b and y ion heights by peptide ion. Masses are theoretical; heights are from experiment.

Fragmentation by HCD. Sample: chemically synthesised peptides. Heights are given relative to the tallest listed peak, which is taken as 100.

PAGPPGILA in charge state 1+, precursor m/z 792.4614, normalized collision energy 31
226.119: 8 [b3]; 323.171: 12 [b4]; 470.297: 17 [y5]; 477.246: 33 [b6]; 567.350: 100 [y6]
590.330: 55 [b7]; 624.372: 18 [y7]; 703.414: 29 [b8]

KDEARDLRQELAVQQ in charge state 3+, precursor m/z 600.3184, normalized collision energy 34
147.076: 44 [y1]; 244.129: 1 [b2]; 275.135: 4 [y2]; 492.765: 2 [b8^2+]; 556.794: 2 [b9^2+]
600.310: 10 [b5]; 621.315: 16 [b10^2+]; 677.857: 21 [b11^2+]; 713.376: 100 [b12^2+]; 715.337: 12 [b6]
762.910: 61 [b13^2+]; 778.413: 1 [y13^2+]; 826.939: 32 [b14^2+]; 835.926: 3 [y14^2+]

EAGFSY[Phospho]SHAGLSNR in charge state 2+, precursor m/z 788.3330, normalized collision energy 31
175.119: 16 [y1]; 201.087: 7 [b2]; 258.108: 19 [b3]; 289.162: 11 [y2]; 376.194: 46 [y3]
377.701: 3 [y7^2+]; 405.177: 2 [b4]; 421.217: 5 [y8^2+]; 489.278: 13 [y4]; 542.732: 18 [y9^2+]
546.299: 100 [y5]; 586.248: 59 [y10^2+]; 617.337: 91 [y6]; 659.782: 41 [y11^2+]; 688.293: 91 [y12^2+]
723.812: 32 [y13^2+]; 754.395: 58 [y7]; 841.427: 67 [y8]; 959.329: 12 [b8]; 1030.367: 10 [b9]
1084.457: 31 [y9]; 1171.489: 68 [y10]; 1200.472: 2 [b11]; 1318.558: 3 [y11]; 1375.579: 12 [y12]

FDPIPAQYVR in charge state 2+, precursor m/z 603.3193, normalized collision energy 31
175.119: 2 [y1]; 263.103: 6 [b2]; 360.155: 14 [b3]; 367.203: 22 [y6^2+]; 423.745: 1 [y7^2+]
472.272: 4 [y8^2+]; 473.239: 3 [b4]; 565.309: 2 [y4]; 636.346: 2 [y5]; 733.399: 100 [y6]
846.483: 3 [y7]; 943.536: 15 [y8]

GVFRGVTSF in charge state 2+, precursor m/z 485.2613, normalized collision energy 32
157.097: 7 [b2]; 166.086: 100 [y1]; 253.118: 48 [y2]; 354.166: 2 [y3]; 460.267: 7 [b4]
517.288: 4 [b5]; 616.357: 14 [b6]; 666.357: 3 [y6]; 717.404: 15 [b7]; 804.436: 13 [b8]
813.425: 15 [y7]

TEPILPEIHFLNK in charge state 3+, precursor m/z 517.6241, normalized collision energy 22
231.098: 34 [b2]; 386.229: 2 [y6^2+]; 499.277: 6 [y8^2+]; 555.819: 9 [y9^2+]; 612.361: 2 [y10^2+]
658.367: 5 [y5]; 660.887: 100 [y11^2+]; 997.547: 10 [y8]; 1110.631: 2 [y9]

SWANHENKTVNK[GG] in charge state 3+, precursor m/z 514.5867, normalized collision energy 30
261.156: 37 [y1]; 274.119: 100 [b2]; 345.156: 7 [b3]; 352.208: 1 [y5^2+]; 363.154: 2 [b6^2+]
375.199: 23 [y2]; 459.199: 4 [b4]; 474.267: 4 [y3]; 484.223: 6 [b8^2+]; 534.747: 12 [b9^2+]
542.281: 33 [y8^2+]; 584.281: 11 [b10^2+]; 596.258: 7 [b5]; 599.302: 11 [y9^2+]; 634.821: 80 [y10^2+]
641.302: 19 [b11^2+]; 703.410: 4 [y5]; 725.300: 9 [b6]; 727.860: 10 [y11^2+]; 817.453: 5 [y6]
839.343: 6 [b7]; 946.495: 5 [y7]; 967.438: 5 [b8]; 1167.554: 3 [b10]

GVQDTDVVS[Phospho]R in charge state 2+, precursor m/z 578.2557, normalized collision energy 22
157.097: 20 [b2]; 175.119: 9 [y1]; 285.156: 28 [b3]; 342.117: 12 [y2]; 400.183: 9 [b4]
441.186: 6 [y3]; 500.211: 100 [y8^2+]; 501.230: 17 [b5]; 540.254: 13 [y4]; 616.257: 6 [b6]
655.281: 24 [y5]; 756.329: 18 [y6]; 871.356: 53 [y7]; 999.414: 6 [y8]